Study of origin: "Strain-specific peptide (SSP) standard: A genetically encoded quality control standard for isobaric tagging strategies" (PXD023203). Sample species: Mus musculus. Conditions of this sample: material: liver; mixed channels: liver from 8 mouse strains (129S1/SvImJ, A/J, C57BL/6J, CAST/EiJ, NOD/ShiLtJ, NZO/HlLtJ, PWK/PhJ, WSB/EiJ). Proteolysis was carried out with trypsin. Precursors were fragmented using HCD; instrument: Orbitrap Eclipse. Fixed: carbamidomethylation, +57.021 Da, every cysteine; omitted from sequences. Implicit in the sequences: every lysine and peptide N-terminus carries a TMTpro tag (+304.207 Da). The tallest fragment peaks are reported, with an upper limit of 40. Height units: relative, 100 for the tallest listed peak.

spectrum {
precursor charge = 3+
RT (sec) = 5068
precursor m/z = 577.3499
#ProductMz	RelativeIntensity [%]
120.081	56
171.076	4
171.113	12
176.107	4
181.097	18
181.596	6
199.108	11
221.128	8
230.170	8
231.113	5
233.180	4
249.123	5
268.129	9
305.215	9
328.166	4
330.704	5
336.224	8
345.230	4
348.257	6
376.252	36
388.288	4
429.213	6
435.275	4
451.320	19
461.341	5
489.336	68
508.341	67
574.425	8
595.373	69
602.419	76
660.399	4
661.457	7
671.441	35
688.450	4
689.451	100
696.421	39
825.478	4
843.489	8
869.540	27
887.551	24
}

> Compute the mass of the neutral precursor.
Neutral mass: 1729.028 Da; formula: (m/z − 1.00728) × 3.

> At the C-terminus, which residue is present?
K = lysine.

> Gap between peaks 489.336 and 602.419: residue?
The gap comes to 113.083. The residue that fits is leucine or isoleucine (L/I), residue mass 113.084.

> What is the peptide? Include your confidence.
ALLSPTFTSGK (confident)

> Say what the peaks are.
b4 (689.451), b3 (602.419), y3 (595.373), b2 (489.336), y2 (508.341), imm. F (120.081), y4 (696.421), b1 (376.252), b4-H2O (671.441), b6-H2O (869.540), b6 (887.551), y1 (451.320), int(PT-H2O) (181.097), int(PT-CO) (171.113), int(PT) (199.108), intact tag (305.215), a3 (574.425), y5 (843.489), int(TF-CO) (221.128), a4 (661.457), a1 (348.257), int(TF) (249.123), a2 (461.341), int(TF-H2O) (231.113), y5-H2O (825.478)

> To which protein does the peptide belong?
Cytochrome P450 3A11 (Cyp3a11, Q64459), residues 131 to 141 (shared; other genes: 1).

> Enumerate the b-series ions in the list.
b1, b2, b3, b4 and b6.

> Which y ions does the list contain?
y1, y2, y3, y4 and y5.